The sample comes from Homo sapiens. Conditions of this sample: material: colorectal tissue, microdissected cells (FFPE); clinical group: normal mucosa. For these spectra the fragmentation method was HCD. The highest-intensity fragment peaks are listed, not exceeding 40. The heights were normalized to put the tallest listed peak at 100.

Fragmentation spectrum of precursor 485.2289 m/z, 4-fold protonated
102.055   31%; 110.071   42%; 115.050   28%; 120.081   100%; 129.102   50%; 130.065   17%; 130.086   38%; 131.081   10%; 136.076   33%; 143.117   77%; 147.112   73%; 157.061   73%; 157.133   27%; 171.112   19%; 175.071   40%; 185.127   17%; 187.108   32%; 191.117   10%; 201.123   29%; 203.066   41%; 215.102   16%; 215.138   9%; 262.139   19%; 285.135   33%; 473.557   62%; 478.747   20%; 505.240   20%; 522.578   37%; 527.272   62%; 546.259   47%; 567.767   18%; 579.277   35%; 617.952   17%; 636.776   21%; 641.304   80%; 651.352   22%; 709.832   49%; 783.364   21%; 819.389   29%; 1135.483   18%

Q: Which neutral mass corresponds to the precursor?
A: (m/z − 1.00728) × 4 = 1936.886 Da.

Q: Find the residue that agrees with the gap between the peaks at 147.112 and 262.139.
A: Gap: 115.027 | Match: aspartate (D) | Residue mass: 115.027

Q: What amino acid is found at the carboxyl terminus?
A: K = lysine.

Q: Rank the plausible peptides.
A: SDVAFHFNPRFDGWDK
Est. probability: 99%
Other contenders: none found

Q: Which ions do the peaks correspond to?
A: 110.071: imm H | 120.081: imm F | 129.102: y1-H2O | 130.086: y1-NH3 | 143.117: internal VA-CO | 147.112: y1 | 171.112: internal VA | 175.071: a2 | 187.108: internal DV-CO | 203.066: b2 | 215.102: internal DV | 262.139: y2 | 285.135: internal FH | 473.557: y11 3+ | 505.240: y4 | 522.578: y12 3+ | 546.259: y13 3+ | 567.767: y9 2+ | 579.277: y14 3+ | 641.304: y10 2+ | 709.832: y11 2+ | 783.364: y12 2+

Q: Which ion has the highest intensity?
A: m/z 120.081 is labelled imm F, which refers to the immonium ion of phenylalanine.

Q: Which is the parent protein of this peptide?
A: Galectin-4 (LGALS4, P56470), residues 58 to 73.

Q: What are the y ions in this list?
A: y1, y2, y4, y9, y10, y11, y12, y13 and y14.